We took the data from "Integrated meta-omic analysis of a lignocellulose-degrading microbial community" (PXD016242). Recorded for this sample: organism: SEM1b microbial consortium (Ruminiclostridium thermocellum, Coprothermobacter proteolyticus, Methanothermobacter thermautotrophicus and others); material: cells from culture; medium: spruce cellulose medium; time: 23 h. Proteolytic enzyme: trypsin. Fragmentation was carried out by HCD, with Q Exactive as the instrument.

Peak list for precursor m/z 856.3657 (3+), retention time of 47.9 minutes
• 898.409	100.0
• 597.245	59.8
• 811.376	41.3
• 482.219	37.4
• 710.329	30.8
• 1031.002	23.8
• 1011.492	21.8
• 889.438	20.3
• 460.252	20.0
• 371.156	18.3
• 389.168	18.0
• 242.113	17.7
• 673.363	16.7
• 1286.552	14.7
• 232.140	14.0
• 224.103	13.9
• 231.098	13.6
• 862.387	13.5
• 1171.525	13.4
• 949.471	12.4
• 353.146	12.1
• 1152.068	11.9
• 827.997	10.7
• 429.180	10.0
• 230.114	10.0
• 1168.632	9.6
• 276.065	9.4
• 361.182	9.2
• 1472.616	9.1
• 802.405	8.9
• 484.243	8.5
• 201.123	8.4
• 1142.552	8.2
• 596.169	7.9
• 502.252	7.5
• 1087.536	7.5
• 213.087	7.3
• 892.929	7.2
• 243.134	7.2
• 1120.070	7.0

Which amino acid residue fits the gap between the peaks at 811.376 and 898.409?
The distance between the peaks is 87.033, which fits the residue mass of serine (S), 87.032.

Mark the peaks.
y3+ = 482.219; y4+ = 597.245; y5+ = 710.329; y6+ = 811.376; y7+ = 898.409; y8+ = 1011.492; y9+ = 1171.525; y10+ = 1286.552; y12+ = 1472.616; b4+ = 389.168; b5+ = 502.252; b3-H2O+ = 242.113; b4-H2O+ = 371.156; b5-H2O+ = 484.243; LS internal = 201.123; TE-H2O internal = 213.087; TE internal = 231.098; EI internal = 243.134; DC(cam) internal = 276.065

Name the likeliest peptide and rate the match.
- GTTEIEGLM(ox)M(ox)GEDC(cam)LSTIDC(cam)FR | 0.99

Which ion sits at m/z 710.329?
mz=710.329; ion=y5+; description=the last 5 residues (IDCFR), charge 1+